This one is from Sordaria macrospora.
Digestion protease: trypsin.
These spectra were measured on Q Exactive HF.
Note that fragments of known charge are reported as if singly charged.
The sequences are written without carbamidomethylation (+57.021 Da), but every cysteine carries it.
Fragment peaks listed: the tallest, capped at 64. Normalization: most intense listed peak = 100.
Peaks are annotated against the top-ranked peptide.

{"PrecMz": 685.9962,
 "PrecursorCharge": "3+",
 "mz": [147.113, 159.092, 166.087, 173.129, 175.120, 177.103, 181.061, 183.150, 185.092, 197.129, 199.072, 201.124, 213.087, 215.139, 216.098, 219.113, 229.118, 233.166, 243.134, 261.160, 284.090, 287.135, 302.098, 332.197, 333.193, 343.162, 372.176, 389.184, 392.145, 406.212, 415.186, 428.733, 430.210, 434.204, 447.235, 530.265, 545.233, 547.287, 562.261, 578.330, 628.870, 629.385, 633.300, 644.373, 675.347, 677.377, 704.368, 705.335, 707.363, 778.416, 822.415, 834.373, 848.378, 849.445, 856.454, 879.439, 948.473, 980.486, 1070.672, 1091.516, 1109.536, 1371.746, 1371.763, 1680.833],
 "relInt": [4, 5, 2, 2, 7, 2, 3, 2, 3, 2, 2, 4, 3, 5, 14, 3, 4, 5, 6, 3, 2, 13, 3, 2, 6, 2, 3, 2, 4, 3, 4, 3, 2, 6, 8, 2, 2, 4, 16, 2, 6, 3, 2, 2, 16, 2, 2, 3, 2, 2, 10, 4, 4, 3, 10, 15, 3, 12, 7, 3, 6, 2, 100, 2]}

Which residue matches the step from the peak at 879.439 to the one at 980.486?
Observed 101.047, residue mass 101.048, matched to threonine (T).

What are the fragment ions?
- 147.113: y1
- 333.193: y2
- 447.235: y3
- 562.261: y4
- 675.347: y5
- 822.415: y6
- 879.439: y7
- 980.486: y8
- 1109.536: y9
- 216.098: b2
- 287.135: b3
- 434.204: b4
- 547.287: b5
- 848.378: b8
- 430.210: y3-NH3
- 545.233: y4-NH3
- 1091.516: y9-H2O
- 199.072: b2-NH3
- 530.265: b5-NH3
- 406.212: a4
- 284.090: int. EGD-H2O
- 302.098: int. EGD
- 332.197: int. AFI
- 343.162: int. IDN
- 415.186: int. IEGD
- 159.092: imm W

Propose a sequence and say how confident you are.
* SQAFIEGDVETGFIDNWK: 0.99